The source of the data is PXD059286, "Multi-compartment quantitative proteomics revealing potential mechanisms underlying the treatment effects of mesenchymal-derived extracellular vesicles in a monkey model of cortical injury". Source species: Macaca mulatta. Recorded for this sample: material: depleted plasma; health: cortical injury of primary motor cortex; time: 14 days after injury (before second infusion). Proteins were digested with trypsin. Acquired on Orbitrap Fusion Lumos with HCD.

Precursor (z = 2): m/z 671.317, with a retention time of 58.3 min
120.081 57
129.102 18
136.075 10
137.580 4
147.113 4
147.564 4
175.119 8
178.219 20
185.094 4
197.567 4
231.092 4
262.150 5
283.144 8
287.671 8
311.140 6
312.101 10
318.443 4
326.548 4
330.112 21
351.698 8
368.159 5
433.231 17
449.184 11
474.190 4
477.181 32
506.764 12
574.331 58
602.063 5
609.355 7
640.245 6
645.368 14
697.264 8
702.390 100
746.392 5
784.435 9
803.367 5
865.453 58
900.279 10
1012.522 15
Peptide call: C(+39.99)SVFYGAPSKSR, favoured
Neutral mass: 1340.619 Da
Matched peaks:
120.081 57 immonium F
129.102 18 ?
136.075 10 immonium Y
137.580 4 ?
147.113 4 ?
147.564 4 ?
175.119 8 y1
178.219 20 ?
185.094 4 PS internal
197.567 4 ?
231.092 4 ?
262.150 5 y2
283.144 8 FY-CO internal
287.671 8 ?
311.140 6 FY internal
312.101 10 b3-H2O
318.443 4 ?
326.548 4 ?
330.112 21 b3
351.698 8 y7^2
368.159 5 FYG internal
433.231 17 y8^2
449.184 11 a4
474.190 4 ?
477.181 32 b4
506.764 12 y9^2
574.331 58 y5
602.063 5 ?
609.355 7 ?
640.245 6 b5
645.368 14 y6
697.264 8 b6
702.390 100 y7
746.392 5 ?
784.435 9 ?
803.367 5 ?
865.453 58 y8
900.279 10 ?
1012.522 15 y9